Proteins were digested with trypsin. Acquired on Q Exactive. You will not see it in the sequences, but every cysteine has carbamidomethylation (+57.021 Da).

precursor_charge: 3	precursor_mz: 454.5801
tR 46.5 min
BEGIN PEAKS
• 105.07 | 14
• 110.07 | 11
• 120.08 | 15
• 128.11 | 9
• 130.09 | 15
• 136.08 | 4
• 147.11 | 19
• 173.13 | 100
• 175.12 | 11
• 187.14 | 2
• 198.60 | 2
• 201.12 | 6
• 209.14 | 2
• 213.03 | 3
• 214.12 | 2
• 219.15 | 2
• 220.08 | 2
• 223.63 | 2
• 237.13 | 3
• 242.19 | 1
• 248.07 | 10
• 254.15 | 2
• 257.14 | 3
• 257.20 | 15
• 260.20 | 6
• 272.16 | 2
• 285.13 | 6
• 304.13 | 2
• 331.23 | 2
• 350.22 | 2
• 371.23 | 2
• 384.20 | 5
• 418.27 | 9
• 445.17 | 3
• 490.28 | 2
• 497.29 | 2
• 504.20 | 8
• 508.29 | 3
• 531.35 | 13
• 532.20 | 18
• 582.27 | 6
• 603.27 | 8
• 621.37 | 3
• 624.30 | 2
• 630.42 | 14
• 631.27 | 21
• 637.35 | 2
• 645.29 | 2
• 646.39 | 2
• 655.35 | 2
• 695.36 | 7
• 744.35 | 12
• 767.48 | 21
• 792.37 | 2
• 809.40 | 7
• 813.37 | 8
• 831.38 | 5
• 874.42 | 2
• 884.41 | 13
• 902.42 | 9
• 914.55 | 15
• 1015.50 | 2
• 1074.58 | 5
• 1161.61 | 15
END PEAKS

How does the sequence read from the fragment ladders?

A neutral mass of 1360.718 Da follows from the precursor at m/z 454.5801 with charge 3+.

Beginning at water plus a proton (19.018), read the y ions from the C-terminus:
y1 147.11: +128.09 = K
y2 260.20: +113.09 = L/I
y3 331.23: +71.03 = A
y4 418.27: +87.04 = S
y5 531.35: +113.08 = L/I
y6 630.42: +99.07 = V
y7 767.48: +137.06 = H
y8 914.55: +147.07 = F
y9 1074.58: +160.03 = C(+57.02)
y10 1161.61: +87.03 = S
The whole peptide (MH+) lies 200.12 above the last y ion, matching maybe L/I + S, or T + V; order not shown

In the b series, reading runs from the N-terminus and begins at a proton (1.007):
b2 201.12: +200.11 = maybe L/I + S, or T + V; order not shown
b 831.38: +630.26 = a gap of unknown composition

Reading, N- to C-terminus: {200.11}SCFHVLSALK (unresolved stretches are given as masses). L stands for leucine or isoleucine, which have the same mass.

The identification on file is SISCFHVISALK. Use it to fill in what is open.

The gap of 200.11 is SI, calculated 200.116.
The peptide's calculated mass is 1360.717 Da.

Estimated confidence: almost certain, 99%
Peak annotations:
ion	m/z
immonium H	110.07
immonium F	120.08
y1-NH3	130.09
y1	147.11
a2	173.13
b2	201.12
int HV-CO	209.14
int SC-CO	220.08
int HV	237.13
y2-H2O	242.19
int SC	248.07
int ISA-H2O	254.15
int FH-CO	257.14
y2	260.20
int ISA	272.16
int FH	285.13
y3	331.23
int HVI	350.22
int VISA	371.23
int FHV	384.20
y4	418.27
int CFH	445.17
int FHVI	497.29
y5	531.35
int SCFH	532.20
y6	630.42
y7	767.48
b7-H2O	813.37
b7	831.38
y8	914.55
y9	1074.58
y10	1161.61